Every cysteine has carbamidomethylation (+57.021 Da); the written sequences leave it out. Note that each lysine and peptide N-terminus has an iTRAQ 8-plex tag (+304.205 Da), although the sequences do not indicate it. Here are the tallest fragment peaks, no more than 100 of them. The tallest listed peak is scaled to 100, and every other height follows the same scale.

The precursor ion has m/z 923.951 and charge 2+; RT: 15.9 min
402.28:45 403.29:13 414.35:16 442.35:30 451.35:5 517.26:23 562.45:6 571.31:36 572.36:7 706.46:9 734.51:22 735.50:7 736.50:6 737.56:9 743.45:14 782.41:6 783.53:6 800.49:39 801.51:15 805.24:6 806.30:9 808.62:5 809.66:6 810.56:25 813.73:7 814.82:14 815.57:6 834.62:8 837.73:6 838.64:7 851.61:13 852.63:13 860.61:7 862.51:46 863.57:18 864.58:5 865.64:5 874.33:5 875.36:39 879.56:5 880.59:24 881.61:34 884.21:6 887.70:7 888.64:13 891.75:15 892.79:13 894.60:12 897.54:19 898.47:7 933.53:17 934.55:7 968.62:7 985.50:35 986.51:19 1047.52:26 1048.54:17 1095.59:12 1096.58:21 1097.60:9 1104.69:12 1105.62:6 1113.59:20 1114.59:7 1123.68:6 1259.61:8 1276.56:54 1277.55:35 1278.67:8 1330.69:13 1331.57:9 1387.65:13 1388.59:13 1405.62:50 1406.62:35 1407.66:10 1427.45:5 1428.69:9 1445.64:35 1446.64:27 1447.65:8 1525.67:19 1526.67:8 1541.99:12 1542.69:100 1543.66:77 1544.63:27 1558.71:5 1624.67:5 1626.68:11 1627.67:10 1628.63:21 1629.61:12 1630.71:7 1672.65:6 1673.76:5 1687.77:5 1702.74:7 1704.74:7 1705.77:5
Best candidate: HEYQANGPEDLNR
Estimated probability: 99%
Theoretical neutral mass: 1845.8912 Da | Matched intensity: 51% | Bond coverage: 10 of 12 | Order not fixed by the main ion series: P8-E9, N12-R13
Peak annotations: y3 402.28; y4 517.26; y6 743.45; y7 800.49; y9 985.50; y10 1113.59; y11 1276.56; y12 1405.62; b1 442.35; b2 571.31; b3 734.51; b4 862.51; b5 933.53; b6 1047.52; b7 1104.69; b9 1330.69; b10 1445.64; b11 1558.71; y7-H2O 782.41; y10-H2O 1095.59; y11-NH3 1259.61; y12-H2O 1387.65; y12-NH3 1388.59; b10-NH3 1428.69; a1 414.35; a3 706.46; y3 iso1 403.29; b2 iso1 572.36; b3 iso1 735.50; y7 iso1 801.51; b4 iso1 863.57; b5 iso1 934.55; y9 iso1 986.51; b6 iso1 1048.54; b7 iso1 1105.62; y10 iso1 1114.59; y11 iso1 1277.55; b9 iso1 1331.57; y12 iso1 1406.62; b10 iso1 1446.64

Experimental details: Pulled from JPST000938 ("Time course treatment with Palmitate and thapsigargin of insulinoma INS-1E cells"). Organism of origin: Rattus rattus. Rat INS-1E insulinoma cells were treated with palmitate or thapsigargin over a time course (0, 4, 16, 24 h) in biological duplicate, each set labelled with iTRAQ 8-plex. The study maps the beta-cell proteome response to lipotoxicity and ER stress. Conditions of this sample: material: INS-1E insulinoma cells; strain: INS-1E. The digesting enzyme was trypsin. Peptides were fragmented with CID and the spectra were recorded on LTQ Orbitrap Velos. Fragment masses are of low resolution, good to about 0.5 m/z.